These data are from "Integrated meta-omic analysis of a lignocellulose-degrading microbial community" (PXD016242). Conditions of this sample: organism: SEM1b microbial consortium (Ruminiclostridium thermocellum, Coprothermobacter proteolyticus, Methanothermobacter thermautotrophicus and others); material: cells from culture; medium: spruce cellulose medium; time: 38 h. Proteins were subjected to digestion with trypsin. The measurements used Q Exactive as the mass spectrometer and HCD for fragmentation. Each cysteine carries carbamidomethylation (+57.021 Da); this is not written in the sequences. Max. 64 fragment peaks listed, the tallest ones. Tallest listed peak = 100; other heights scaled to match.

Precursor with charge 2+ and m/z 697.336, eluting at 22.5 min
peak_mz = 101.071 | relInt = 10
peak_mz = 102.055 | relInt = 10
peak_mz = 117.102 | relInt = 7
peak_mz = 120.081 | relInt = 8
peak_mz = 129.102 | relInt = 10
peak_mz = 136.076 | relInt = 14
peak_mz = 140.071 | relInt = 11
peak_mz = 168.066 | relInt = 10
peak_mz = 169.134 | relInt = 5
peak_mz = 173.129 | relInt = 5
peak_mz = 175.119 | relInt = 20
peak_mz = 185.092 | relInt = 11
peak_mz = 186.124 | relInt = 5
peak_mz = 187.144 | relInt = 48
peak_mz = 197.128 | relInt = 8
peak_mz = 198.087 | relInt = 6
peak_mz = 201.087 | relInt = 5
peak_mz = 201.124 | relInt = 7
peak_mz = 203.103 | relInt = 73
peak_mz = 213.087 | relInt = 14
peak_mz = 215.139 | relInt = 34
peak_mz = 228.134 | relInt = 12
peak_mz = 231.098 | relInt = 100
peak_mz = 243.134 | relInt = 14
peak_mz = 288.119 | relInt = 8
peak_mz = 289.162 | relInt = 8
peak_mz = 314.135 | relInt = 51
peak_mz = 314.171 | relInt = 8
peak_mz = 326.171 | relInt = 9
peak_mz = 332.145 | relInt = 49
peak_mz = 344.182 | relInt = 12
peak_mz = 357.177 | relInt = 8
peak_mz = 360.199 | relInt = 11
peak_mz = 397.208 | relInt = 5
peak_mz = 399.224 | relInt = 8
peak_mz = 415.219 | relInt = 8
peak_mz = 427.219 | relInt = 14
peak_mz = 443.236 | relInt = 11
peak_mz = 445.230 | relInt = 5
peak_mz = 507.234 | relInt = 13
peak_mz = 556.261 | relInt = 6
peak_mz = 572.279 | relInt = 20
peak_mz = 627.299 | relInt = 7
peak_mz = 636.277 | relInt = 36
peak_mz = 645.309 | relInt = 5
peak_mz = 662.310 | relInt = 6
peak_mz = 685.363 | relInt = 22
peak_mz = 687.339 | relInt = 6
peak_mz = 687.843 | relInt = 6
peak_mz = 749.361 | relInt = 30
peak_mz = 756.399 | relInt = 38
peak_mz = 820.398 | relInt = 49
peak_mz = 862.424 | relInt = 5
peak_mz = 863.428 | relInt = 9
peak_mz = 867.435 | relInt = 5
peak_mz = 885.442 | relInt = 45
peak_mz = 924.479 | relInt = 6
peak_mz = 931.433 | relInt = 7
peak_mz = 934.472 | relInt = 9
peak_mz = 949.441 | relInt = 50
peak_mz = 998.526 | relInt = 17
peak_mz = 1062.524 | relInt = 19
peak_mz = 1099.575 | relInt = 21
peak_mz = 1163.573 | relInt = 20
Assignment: TETLEAIEM[+15.9949]ANR (very strong, 99%)
Calculated monoisotopic mass: 1392.6555 Da
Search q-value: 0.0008
Source protein: Enolase (eno, L7VLP4)
Organism: Thermoclostridium stercorarium
Fragment matches:
peak_mz = 101.071 | relInt = 10 | id = none
peak_mz = 102.055 | relInt = 10 | id = E immonium
peak_mz = 117.102 | relInt = 7 | id = none
peak_mz = 120.081 | relInt = 8 | id = none
peak_mz = 129.102 | relInt = 10 | id = none
peak_mz = 136.076 | relInt = 14 | id = none
peak_mz = 140.071 | relInt = 11 | id = none
peak_mz = 168.066 | relInt = 10 | id = none
peak_mz = 169.134 | relInt = 5 | id = none
peak_mz = 173.129 | relInt = 5 | id = none
peak_mz = 175.119 | relInt = 20 | id = y1
peak_mz = 185.092 | relInt = 11 | id = none
peak_mz = 186.124 | relInt = 5 | id = none
peak_mz = 187.144 | relInt = 48 | id = internal TL-CO
peak_mz = 197.128 | relInt = 8 | id = internal TL-H2O
peak_mz = 198.087 | relInt = 6 | id = none
peak_mz = 201.087 | relInt = 5 | id = internal EA
peak_mz = 201.124 | relInt = 7 | id = none
peak_mz = 203.103 | relInt = 73 | id = a2
peak_mz = 213.087 | relInt = 14 | id = b2-H2O
peak_mz = 215.139 | relInt = 34 | id = internal TL
peak_mz = 228.134 | relInt = 12 | id = none
peak_mz = 231.098 | relInt = 100 | id = b2
peak_mz = 243.134 | relInt = 14 | id = internal LE
peak_mz = 288.119 | relInt = 8 | id = none
peak_mz = 289.162 | relInt = 8 | id = y2
peak_mz = 314.135 | relInt = 51 | id = b3-H2O
peak_mz = 314.171 | relInt = 8 | id = internal LEA
peak_mz = 326.171 | relInt = 9 | id = internal ETL-H2O
peak_mz = 332.145 | relInt = 49 | id = b3
peak_mz = 344.182 | relInt = 12 | id = internal ETL
peak_mz = 357.177 | relInt = 8 | id = none
peak_mz = 360.199 | relInt = 11 | id = y3
peak_mz = 397.208 | relInt = 5 | id = none
peak_mz = 399.224 | relInt = 8 | id = none
peak_mz = 415.219 | relInt = 8 | id = internal TLEA
peak_mz = 427.219 | relInt = 14 | id = b4-H2O
peak_mz = 443.236 | relInt = 11 | id = y4-CH4SO
peak_mz = 445.230 | relInt = 5 | id = b4
peak_mz = 507.234 | relInt = 13 | id = y4
peak_mz = 556.261 | relInt = 6 | id = b5-H2O
peak_mz = 572.279 | relInt = 20 | id = y5-CH4SO
peak_mz = 627.299 | relInt = 7 | id = b6-H2O
peak_mz = 636.277 | relInt = 36 | id = y5
peak_mz = 645.309 | relInt = 5 | id = b6
peak_mz = 662.310 | relInt = 6 | id = none
peak_mz = 685.363 | relInt = 22 | id = y6-CH4SO
peak_mz = 687.339 | relInt = 6 | id = none
peak_mz = 687.843 | relInt = 6 | id = none
peak_mz = 749.361 | relInt = 30 | id = y6
peak_mz = 756.399 | relInt = 38 | id = y7-CH4SO
peak_mz = 820.398 | relInt = 49 | id = y7
peak_mz = 862.424 | relInt = 5 | id = none
peak_mz = 863.428 | relInt = 9 | id = none
peak_mz = 867.435 | relInt = 5 | id = none
peak_mz = 885.442 | relInt = 45 | id = y8-CH4SO
peak_mz = 924.479 | relInt = 6 | id = none
peak_mz = 931.433 | relInt = 7 | id = y8-H2O
peak_mz = 934.472 | relInt = 9 | id = none
peak_mz = 949.441 | relInt = 50 | id = y8
peak_mz = 998.526 | relInt = 17 | id = y9-CH4SO
peak_mz = 1062.524 | relInt = 19 | id = y9
peak_mz = 1099.575 | relInt = 21 | id = y10-CH4SO
peak_mz = 1163.573 | relInt = 20 | id = y10